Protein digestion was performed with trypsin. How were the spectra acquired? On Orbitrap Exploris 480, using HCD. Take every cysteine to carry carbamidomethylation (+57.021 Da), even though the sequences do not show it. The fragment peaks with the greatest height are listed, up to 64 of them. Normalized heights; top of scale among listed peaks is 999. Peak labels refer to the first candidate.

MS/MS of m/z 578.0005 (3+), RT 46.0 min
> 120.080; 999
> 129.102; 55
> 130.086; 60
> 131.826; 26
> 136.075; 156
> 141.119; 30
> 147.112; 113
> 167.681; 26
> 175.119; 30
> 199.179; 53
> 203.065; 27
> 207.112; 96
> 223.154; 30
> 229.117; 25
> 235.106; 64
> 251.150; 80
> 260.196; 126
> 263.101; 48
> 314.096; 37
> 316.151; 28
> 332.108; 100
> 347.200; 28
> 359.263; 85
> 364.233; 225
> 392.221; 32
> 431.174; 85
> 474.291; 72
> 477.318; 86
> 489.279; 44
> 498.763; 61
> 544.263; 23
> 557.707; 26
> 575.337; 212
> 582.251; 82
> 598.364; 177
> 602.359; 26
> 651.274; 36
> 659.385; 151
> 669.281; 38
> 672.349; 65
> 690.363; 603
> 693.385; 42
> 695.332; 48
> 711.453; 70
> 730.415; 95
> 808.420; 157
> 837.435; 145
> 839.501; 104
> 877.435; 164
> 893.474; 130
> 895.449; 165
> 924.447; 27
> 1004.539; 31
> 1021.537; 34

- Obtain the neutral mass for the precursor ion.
  First m/z − 1.00728, then × 3: 1730.980 Da.

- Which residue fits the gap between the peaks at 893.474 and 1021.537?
  For a gap of 128.063, the match is glutamine (Q), with residue mass 128.059.

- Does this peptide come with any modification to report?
  No, none.

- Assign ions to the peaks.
  175.119 (y1+), 489.279 (y4+), 602.359 (y5+), 659.385 (y6+), 730.415 (y7+), 893.474 (y8+), 1021.537 (y9+), 598.364 (b6+), 711.453 (b7+), 839.501 (b8+), 136.075 (immonium Y)

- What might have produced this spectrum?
  RAVLSAIQYAGLNSLR
Confidence: confident

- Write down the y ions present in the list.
  y1, y4, y5, y6, y7, y8 and y9.

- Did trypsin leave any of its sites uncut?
  No cut occurred after R1, so the count is 1.

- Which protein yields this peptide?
  Heat shock protein 110 (hsp-110, Q05036), residues 156 to 171.

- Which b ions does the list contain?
  b6, b7 and b8.